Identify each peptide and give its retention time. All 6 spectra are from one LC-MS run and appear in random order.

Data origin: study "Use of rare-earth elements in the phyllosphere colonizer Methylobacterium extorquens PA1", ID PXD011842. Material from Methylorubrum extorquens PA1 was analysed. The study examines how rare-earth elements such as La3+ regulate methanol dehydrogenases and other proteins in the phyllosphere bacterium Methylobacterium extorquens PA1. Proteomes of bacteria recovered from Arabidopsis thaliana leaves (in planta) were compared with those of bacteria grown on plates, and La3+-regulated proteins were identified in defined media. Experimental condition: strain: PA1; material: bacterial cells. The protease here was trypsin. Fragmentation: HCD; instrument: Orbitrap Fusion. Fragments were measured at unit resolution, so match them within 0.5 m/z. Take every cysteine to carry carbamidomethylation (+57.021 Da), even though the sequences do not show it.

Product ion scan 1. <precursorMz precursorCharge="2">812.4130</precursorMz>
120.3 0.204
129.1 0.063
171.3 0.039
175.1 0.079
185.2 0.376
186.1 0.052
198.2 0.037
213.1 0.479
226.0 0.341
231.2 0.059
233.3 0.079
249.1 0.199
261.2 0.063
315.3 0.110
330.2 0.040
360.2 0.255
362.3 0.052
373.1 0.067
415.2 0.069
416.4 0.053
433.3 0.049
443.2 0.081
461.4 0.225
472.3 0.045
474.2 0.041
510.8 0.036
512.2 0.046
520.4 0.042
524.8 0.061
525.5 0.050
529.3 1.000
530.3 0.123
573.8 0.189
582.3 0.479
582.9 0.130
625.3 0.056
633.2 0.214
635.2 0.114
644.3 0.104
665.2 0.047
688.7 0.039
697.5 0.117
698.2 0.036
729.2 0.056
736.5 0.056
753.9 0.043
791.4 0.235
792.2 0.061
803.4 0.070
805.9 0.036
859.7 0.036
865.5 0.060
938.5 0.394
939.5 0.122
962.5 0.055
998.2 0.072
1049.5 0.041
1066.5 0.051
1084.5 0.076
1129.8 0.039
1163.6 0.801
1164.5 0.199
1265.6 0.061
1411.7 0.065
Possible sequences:
#1 VLFTPQFFDPQER | confident
Assigned peaks:
120.3 0.204 "imm F"
129.1 0.063 "unknown"
171.3 0.039 "unknown"
175.1 0.079 "y1"
185.2 0.376 "a2"
186.1 0.052 "unknown"
198.2 0.037 "unknown"
213.1 0.479 "b2"
226.0 0.341 "unknown"
231.2 0.059 "unknown"
233.3 0.079 "unknown"
249.1 0.199 "unknown"
261.2 0.063 "unknown"
315.3 0.110 "unknown"
330.2 0.040 "unknown"
360.2 0.255 "b3"
362.3 0.052 "unknown"
373.1 0.067 "unknown"
415.2 0.069 "y3-17"
416.4 0.053 "unknown"
433.3 0.049 "a4"
443.2 0.081 "b4-18"
461.4 0.225 "b4"
472.3 0.045 "unknown"
474.2 0.041 "unknown"
510.8 0.036 "unknown"
512.2 0.046 "y4-17"
520.4 0.042 "unknown"
524.8 0.061 "unknown"
525.5 0.050 "unknown"
529.3 1.000 "y4"
530.3 0.123 "y4 isotope"
573.8 0.189 "unknown"
582.3 0.479 "y9(2+)"
582.9 0.130 "unknown"
625.3 0.056 "unknown"
633.2 0.214 "y10(2+)"
635.2 0.114 "unknown"
644.3 0.104 "y5"
665.2 0.047 "unknown"
688.7 0.039 "unknown"
697.5 0.117 "y11-18(2+)"
698.2 0.036 "unknown"
729.2 0.056 "unknown"
736.5 0.056 "unknown"
753.9 0.043 "y12-18(2+)"
791.4 0.235 "y6"
792.2 0.061 "y6 isotope"
803.4 0.070 "unknown"
805.9 0.036 "unknown"
859.7 0.036 "unknown"
865.5 0.060 "unknown"
938.5 0.394 "y7"
939.5 0.122 "y7 isotope"
962.5 0.055 "b8-18"
998.2 0.072 "unknown"
1049.5 0.041 "y8-17"
1066.5 0.051 "y8"
1084.5 0.076 "unknown"
1129.8 0.039 "unknown"
1163.6 0.801 "y9"
1164.5 0.199 "y9 isotope"
1265.6 0.061 "unknown"
1411.7 0.065 "y11"
tR = 84.4 min

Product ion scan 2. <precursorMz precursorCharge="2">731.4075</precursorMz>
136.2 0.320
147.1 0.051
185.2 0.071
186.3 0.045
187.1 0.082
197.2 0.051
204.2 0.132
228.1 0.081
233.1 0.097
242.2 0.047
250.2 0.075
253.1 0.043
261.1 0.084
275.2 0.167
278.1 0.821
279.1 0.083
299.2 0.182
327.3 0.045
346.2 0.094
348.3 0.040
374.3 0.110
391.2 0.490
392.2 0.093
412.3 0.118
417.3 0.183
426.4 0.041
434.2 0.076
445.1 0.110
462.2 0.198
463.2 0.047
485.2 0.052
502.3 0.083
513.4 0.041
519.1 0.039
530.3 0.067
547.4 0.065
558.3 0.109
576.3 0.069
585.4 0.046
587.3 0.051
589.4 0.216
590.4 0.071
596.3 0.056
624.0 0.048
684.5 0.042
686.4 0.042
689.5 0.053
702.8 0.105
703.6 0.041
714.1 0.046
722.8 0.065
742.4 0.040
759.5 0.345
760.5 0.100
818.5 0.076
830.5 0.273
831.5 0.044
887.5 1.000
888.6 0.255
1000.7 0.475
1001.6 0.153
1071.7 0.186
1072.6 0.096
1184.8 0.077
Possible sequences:
#1 YNLALGAGLSQVAGK | confident
Assigned peaks:
136.2 0.320 "unknown"
147.1 0.051 "y1"
185.2 0.071 "unknown"
186.3 0.045 "unknown"
187.1 0.082 "y2-17"
197.2 0.051 "unknown"
204.2 0.132 "y2"
228.1 0.081 "unknown"
233.1 0.097 "unknown"
242.2 0.047 "unknown"
250.2 0.075 "a2"
253.1 0.043 "unknown"
261.1 0.084 "b2-17"
275.2 0.167 "y3"
278.1 0.821 "b2"
279.1 0.083 "unknown"
299.2 0.182 "unknown"
327.3 0.045 "unknown"
346.2 0.094 "unknown"
348.3 0.040 "unknown"
374.3 0.110 "y4"
391.2 0.490 "b3"
392.2 0.093 "b3 isotope"
412.3 0.118 "unknown"
417.3 0.183 "unknown"
426.4 0.041 "unknown"
434.2 0.076 "unknown"
445.1 0.110 "b4-17"
462.2 0.198 "b4"
463.2 0.047 "b4 isotope"
485.2 0.052 "y5-17"
502.3 0.083 "y5"
513.4 0.041 "unknown"
519.1 0.039 "unknown"
530.3 0.067 "unknown"
547.4 0.065 "a5"
558.3 0.109 "b5-17"
576.3 0.069 "unknown"
585.4 0.046 "unknown"
587.3 0.051 "unknown"
589.4 0.216 "y6"
590.4 0.071 "y6 isotope"
596.3 0.056 "unknown"
624.0 0.048 "unknown"
684.5 0.042 "y7-18"
686.4 0.042 "b7-17"
689.5 0.053 "unknown"
702.8 0.105 "unknown"
703.6 0.041 "unknown"
714.1 0.046 "unknown"
722.8 0.065 "unknown"
742.4 0.040 "unknown"
759.5 0.345 "y8"
760.5 0.100 "unknown"
818.5 0.076 "unknown"
830.5 0.273 "y9"
831.5 0.044 "y9 isotope"
887.5 1.000 "y10"
888.6 0.255 "y10 isotope"
1000.7 0.475 "y11"
1001.6 0.153 "y11 isotope"
1071.7 0.186 "y12"
1072.6 0.096 "y12 isotope"
1184.8 0.077 "y13"
tR = 65.9 min

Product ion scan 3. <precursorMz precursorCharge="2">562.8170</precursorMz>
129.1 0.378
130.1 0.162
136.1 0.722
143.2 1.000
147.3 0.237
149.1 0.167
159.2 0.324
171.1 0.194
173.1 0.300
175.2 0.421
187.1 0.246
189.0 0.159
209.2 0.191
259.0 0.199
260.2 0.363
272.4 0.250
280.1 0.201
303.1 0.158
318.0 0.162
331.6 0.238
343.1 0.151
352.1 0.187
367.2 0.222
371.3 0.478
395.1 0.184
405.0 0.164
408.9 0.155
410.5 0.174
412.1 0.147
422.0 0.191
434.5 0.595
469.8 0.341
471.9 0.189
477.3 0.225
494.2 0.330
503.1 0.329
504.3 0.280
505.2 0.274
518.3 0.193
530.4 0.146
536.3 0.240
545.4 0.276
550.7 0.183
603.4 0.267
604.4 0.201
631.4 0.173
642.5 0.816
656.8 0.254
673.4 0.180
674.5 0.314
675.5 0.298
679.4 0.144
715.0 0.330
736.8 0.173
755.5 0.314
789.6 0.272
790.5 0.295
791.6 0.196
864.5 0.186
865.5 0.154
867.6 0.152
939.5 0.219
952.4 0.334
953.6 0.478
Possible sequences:
#1 SVAHVIEEIK | confident
Assigned peaks:
129.1 0.378 "y1-18"
130.1 0.162 "unknown"
136.1 0.722 "unknown"
143.2 1.000 "unknown"
147.3 0.237 "y1"
149.1 0.167 "unknown"
159.2 0.324 "a2"
171.1 0.194 "unknown"
173.1 0.300 "unknown"
175.2 0.421 "unknown"
187.1 0.246 "b2"
189.0 0.159 "unknown"
209.2 0.191 "unknown"
259.0 0.199 "unknown"
260.2 0.363 "y2"
272.4 0.250 "unknown"
280.1 0.201 "unknown"
303.1 0.158 "unknown"
318.0 0.162 "unknown"
331.6 0.238 "unknown"
343.1 0.151 "unknown"
352.1 0.187 "unknown"
367.2 0.222 "a4"
371.3 0.478 "unknown"
395.1 0.184 "b4"
405.0 0.164 "unknown"
408.9 0.155 "unknown"
410.5 0.174 "unknown"
412.1 0.147 "unknown"
422.0 0.191 "unknown"
434.5 0.595 "y7(2+)"
469.8 0.341 "y8(2+)"
471.9 0.189 "unknown"
477.3 0.225 "unknown"
494.2 0.330 "b5"
503.1 0.329 "unknown"
504.3 0.280 "unknown"
505.2 0.274 "unknown"
518.3 0.193 "y4"
530.4 0.146 "unknown"
536.3 0.240 "unknown"
545.4 0.276 "unknown"
550.7 0.183 "unknown"
603.4 0.267 "unknown"
604.4 0.201 "unknown"
631.4 0.173 "y5"
642.5 0.816 "unknown"
656.8 0.254 "unknown"
673.4 0.180 "unknown"
674.5 0.314 "unknown"
675.5 0.298 "unknown"
679.4 0.144 "unknown"
715.0 0.330 "unknown"
736.8 0.173 "unknown"
755.5 0.314 "unknown"
789.6 0.272 "unknown"
790.5 0.295 "unknown"
791.6 0.196 "unknown"
864.5 0.186 "unknown"
865.5 0.154 "unknown"
867.6 0.152 "y7"
939.5 0.219 "unknown"
952.4 0.334 "unknown"
953.6 0.478 "unknown"
tR = 36.2 min

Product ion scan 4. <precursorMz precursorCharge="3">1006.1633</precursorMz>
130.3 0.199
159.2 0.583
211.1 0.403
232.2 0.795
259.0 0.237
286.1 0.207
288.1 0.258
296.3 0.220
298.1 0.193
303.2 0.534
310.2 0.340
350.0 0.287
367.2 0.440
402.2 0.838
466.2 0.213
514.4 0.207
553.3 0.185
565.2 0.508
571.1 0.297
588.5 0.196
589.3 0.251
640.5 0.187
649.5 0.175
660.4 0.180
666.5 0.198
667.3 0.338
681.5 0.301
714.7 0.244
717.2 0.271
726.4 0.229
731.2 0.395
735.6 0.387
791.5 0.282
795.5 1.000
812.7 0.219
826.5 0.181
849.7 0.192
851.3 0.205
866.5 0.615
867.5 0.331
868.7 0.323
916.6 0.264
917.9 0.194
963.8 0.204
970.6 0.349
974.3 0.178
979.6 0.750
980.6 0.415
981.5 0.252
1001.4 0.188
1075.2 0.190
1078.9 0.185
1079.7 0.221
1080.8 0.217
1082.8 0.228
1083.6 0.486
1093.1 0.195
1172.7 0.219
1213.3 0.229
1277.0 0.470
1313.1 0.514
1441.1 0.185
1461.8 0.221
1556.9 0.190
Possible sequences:
#1 SHPPQILASDEWVYGEEVLAETYVAGR | confident
Assigned peaks:
130.3 0.199 "unknown"
159.2 0.583 "imm W"
211.1 0.403 "unknown"
232.2 0.795 "y2"
259.0 0.237 "unknown"
286.1 0.207 "unknown"
288.1 0.258 "unknown"
296.3 0.220 "unknown"
298.1 0.193 "unknown"
303.2 0.534 "y3"
310.2 0.340 "unknown"
350.0 0.287 "unknown"
367.2 0.440 "unknown"
402.2 0.838 "y4"
466.2 0.213 "b9(2+)"
514.4 0.207 "unknown"
553.3 0.185 "unknown"
565.2 0.508 "y5"
571.1 0.297 "unknown"
588.5 0.196 "b11(2+)"
589.3 0.251 "unknown"
640.5 0.187 "unknown"
649.5 0.175 "unknown"
660.4 0.180 "b6"
666.5 0.198 "y6"
667.3 0.338 "unknown"
681.5 0.301 "b12(2+)"
714.7 0.244 "unknown"
717.2 0.271 "unknown"
726.4 0.229 "unknown"
731.2 0.395 "b13(2+)"
735.6 0.387 "unknown"
791.5 0.282 "unknown"
795.5 1.000 "y7"
812.7 0.219 "b14(2+)"
826.5 0.181 "b8-18"
849.7 0.192 "unknown"
851.3 0.205 "unknown"
866.5 0.615 "y8"
867.5 0.331 "y8 isotope"
868.7 0.323 "unknown"
916.6 0.264 "unknown"
917.9 0.194 "unknown"
963.8 0.204 "unknown"
970.6 0.349 "unknown"
974.3 0.178 "unknown"
979.6 0.750 "y9"
980.6 0.415 "y9 isotope"
981.5 0.252 "unknown"
1001.4 0.188 "unknown"
1075.2 0.190 "unknown"
1078.9 0.185 "unknown"
1079.7 0.221 "unknown"
1080.8 0.217 "unknown"
1082.8 0.228 "unknown"
1083.6 0.486 "unknown"
1093.1 0.195 "unknown"
1172.7 0.219 "unknown"
1213.3 0.229 "unknown"
1277.0 0.470 "unknown"
1313.1 0.514 "unknown"
1441.1 0.185 "unknown"
1461.8 0.221 "unknown"
1556.9 0.190 "y14"
tR = 97.2 min

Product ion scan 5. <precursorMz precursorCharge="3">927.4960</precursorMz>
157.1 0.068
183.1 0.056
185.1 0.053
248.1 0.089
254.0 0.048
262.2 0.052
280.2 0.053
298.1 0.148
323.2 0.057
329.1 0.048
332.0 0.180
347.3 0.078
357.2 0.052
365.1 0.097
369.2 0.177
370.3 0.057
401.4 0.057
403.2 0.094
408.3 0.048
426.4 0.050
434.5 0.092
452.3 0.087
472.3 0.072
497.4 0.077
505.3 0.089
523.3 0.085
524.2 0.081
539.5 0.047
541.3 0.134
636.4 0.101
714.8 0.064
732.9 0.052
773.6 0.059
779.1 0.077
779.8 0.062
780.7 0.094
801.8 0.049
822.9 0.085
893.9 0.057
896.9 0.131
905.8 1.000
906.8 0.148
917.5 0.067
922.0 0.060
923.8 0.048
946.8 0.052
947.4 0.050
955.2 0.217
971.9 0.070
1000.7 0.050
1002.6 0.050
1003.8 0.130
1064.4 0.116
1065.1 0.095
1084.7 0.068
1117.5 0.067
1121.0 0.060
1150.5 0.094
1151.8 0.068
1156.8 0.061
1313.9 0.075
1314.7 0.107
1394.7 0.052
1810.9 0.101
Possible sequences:
#1 SPLATALFAVPGVSGVYFGHDFISVTK | confident
Assigned peaks:
157.1 0.068 "a2"
183.1 0.056 "unknown"
185.1 0.053 "b2"
248.1 0.089 "y2"
254.0 0.048 "unknown"
262.2 0.052 "unknown"
280.2 0.053 "b3-18"
298.1 0.148 "b3"
323.2 0.057 "unknown"
329.1 0.048 "y3-18"
332.0 0.180 "unknown"
347.3 0.078 "y3"
357.2 0.052 "unknown"
365.1 0.097 "unknown"
369.2 0.177 "b4"
370.3 0.057 "b4 isotope"
401.4 0.057 "unknown"
403.2 0.094 "unknown"
408.3 0.048 "unknown"
426.4 0.050 "unknown"
434.5 0.092 "unknown"
452.3 0.087 "b5-18"
472.3 0.072 "unknown"
497.4 0.077 "unknown"
505.3 0.089 "unknown"
523.3 0.085 "b6-18"
524.2 0.081 "unknown"
539.5 0.047 "unknown"
541.3 0.134 "b6"
636.4 0.101 "unknown"
714.8 0.064 "unknown"
732.9 0.052 "unknown"
773.6 0.059 "unknown"
779.1 0.077 "y14(2+)"
779.8 0.062 "unknown"
780.7 0.094 "unknown"
801.8 0.049 "unknown"
822.9 0.085 "unknown"
893.9 0.057 "unknown"
896.9 0.131 "y17-17(2+) or y17-18(2+)"
905.8 1.000 "y17(2+)"
906.8 0.148 "unknown"
917.5 0.067 "unknown"
922.0 0.060 "unknown"
923.8 0.048 "unknown"
946.8 0.052 "unknown"
947.4 0.050 "unknown"
955.2 0.217 "y18(2+)"
971.9 0.070 "unknown"
1000.7 0.050 "unknown"
1002.6 0.050 "unknown"
1003.8 0.130 "unknown"
1064.4 0.116 "y20(2+)"
1065.1 0.095 "unknown"
1084.7 0.068 "unknown"
1117.5 0.067 "b22(2+)"
1121.0 0.060 "unknown"
1150.5 0.094 "y10"
1151.8 0.068 "unknown"
1156.8 0.061 "unknown"
1313.9 0.075 "unknown"
1314.7 0.107 "unknown"
1394.7 0.052 "y12-18"
1810.9 0.101 "unknown"
tR = 103.8 min

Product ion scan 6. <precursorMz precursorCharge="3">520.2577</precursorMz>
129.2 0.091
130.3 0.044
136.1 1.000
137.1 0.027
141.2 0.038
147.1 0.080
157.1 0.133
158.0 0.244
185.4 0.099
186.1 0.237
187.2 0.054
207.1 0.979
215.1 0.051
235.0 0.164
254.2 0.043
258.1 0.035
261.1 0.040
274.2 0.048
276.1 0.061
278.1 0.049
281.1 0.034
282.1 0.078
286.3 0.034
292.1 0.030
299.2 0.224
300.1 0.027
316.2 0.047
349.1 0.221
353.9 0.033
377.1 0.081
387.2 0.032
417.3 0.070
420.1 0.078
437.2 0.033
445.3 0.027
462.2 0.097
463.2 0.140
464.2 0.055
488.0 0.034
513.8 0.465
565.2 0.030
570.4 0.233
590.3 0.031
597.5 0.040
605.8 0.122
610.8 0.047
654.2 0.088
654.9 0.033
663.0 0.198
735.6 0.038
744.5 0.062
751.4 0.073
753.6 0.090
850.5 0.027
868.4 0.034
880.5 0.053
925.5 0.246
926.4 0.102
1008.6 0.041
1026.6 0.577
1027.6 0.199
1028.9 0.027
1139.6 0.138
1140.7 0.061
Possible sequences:
#1 AYNAITGDYKWEK | confident
Assigned peaks:
129.2 0.091 "unknown"
130.3 0.044 "unknown"
136.1 1.000 "imm Y"
137.1 0.027 "unknown"
141.2 0.038 "unknown"
147.1 0.080 "y1"
157.1 0.133 "unknown"
158.0 0.244 "unknown"
185.4 0.099 "unknown"
186.1 0.237 "unknown"
187.2 0.054 "unknown"
207.1 0.979 "a2"
215.1 0.051 "unknown"
235.0 0.164 "b2"
254.2 0.043 "unknown"
258.1 0.035 "unknown"
261.1 0.040 "unknown"
274.2 0.048 "unknown"
276.1 0.061 "y2"
278.1 0.049 "unknown"
281.1 0.034 "unknown"
282.1 0.078 "unknown"
286.3 0.034 "unknown"
292.1 0.030 "unknown"
299.2 0.224 "unknown"
300.1 0.027 "unknown"
316.2 0.047 "unknown"
349.1 0.221 "b3"
353.9 0.033 "unknown"
377.1 0.081 "y5(2+)"
387.2 0.032 "unknown"
417.3 0.070 "unknown"
420.1 0.078 "b4"
437.2 0.033 "unknown"
445.3 0.027 "unknown"
462.2 0.097 "y3"
463.2 0.140 "y7(2+)"
464.2 0.055 "unknown"
488.0 0.034 "unknown"
513.8 0.465 "y8(2+)"
565.2 0.030 "unknown"
570.4 0.233 "y9(2+)"
590.3 0.031 "y4"
597.5 0.040 "unknown"
605.8 0.122 "y10(2+)"
610.8 0.047 "unknown"
654.2 0.088 "unknown"
654.9 0.033 "unknown"
663.0 0.198 "y11(2+)"
735.6 0.038 "unknown"
744.5 0.062 "y12(2+)"
751.4 0.073 "unknown"
753.6 0.090 "y5"
850.5 0.027 "unknown"
868.4 0.034 "y6"
880.5 0.053 "unknown"
925.5 0.246 "y7"
926.4 0.102 "y7 isotope"
1008.6 0.041 "unknown"
1026.6 0.577 "y8"
1027.6 0.199 "y8 isotope"
1028.9 0.027 "unknown"
1139.6 0.138 "y9"
1140.7 0.061 "y9 isotope"
tR = 44.5 min